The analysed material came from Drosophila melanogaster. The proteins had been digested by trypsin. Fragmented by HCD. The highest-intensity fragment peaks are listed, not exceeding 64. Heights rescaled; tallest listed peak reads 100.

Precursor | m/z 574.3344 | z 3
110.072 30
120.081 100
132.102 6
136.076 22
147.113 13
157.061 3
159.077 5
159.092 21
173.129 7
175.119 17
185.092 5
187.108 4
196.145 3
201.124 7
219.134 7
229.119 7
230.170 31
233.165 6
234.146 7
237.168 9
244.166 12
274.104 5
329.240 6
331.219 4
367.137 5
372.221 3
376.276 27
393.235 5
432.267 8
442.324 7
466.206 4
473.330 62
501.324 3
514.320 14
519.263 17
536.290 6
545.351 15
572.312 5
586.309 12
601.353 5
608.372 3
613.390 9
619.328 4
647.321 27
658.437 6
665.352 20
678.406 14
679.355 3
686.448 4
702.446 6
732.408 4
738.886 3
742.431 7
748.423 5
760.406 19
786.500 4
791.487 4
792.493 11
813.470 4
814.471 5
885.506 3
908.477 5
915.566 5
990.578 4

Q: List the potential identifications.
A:
* (+229.16)-SSDQLFIDLPK(+229.16) (confident, 99%)

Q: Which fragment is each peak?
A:
120.081: imm. F
230.170: tag ion
237.168: y2++
376.276: y1
473.330: y2
519.263: b3
619.328: a4
647.321: b4
732.408: a5
760.406: b5

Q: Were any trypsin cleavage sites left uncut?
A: Zero.

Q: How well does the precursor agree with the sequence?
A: Referenced to the computed m/z of 574.3344, the error is +0.1 ppm.

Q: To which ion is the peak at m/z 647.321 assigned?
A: The ion b4 accounts for m/z 647.321: the first 4 residues (SSDQ), charge 1+.